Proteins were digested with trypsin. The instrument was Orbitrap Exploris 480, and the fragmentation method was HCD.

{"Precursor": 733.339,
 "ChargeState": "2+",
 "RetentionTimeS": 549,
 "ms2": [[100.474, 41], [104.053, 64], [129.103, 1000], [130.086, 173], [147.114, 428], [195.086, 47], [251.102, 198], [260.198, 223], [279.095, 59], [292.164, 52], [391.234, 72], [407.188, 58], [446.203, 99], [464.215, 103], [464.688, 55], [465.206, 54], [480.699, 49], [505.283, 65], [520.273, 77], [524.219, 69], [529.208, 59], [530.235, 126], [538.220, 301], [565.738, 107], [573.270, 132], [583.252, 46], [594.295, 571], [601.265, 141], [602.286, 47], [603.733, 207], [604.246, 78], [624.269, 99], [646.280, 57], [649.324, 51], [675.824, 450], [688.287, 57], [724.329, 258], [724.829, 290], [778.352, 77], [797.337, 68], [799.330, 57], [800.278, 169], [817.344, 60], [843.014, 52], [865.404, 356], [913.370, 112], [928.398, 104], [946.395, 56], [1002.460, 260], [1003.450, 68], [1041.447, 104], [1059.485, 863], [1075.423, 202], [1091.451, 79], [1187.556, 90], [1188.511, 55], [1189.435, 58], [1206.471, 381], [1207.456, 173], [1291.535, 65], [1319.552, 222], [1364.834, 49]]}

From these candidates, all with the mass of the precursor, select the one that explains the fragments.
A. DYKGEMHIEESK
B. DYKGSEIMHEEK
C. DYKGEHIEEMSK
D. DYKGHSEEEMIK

Chosen: D (DYKGHSEEEMIK). Ion matches (b and y): 11 for A, 11 for B, 11 for C and 24 for D.

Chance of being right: 99%
What each peak is:
129.10	y1-H2O+
1059.49	y9+
594.30	y10++
675.82	y11++
147.11	y1+
1206.47	b10+
865.40	y7+
538.22	b9++
724.83	p-NH3++
1002.46	y8+
724.33	p-H2O++
260.20	y2+
1319.55	b11+
603.73	b10++
1075.42	b9+
251.10	a2+
130.09	y1-NH3+
601.27	b5+
530.24	y9++
1041.45	y9-H2O+
928.40	b8-H2O+
464.22	b4+
446.20	b4-H2O+
1187.56	y10+
778.35	y6+
520.27	y4+
391.23	y3+
104.05	imm(M)
817.34	b7+
529.21	b9-H2O++
279.10	b2+
1189.44	b10-NH3+
407.19	b3+
799.33	b7-H2O+
946.40	b8+
464.69	b8-H2O++
292.16	internal YK
649.32	y5+
195.09	internal GH
583.25	b5-H2O+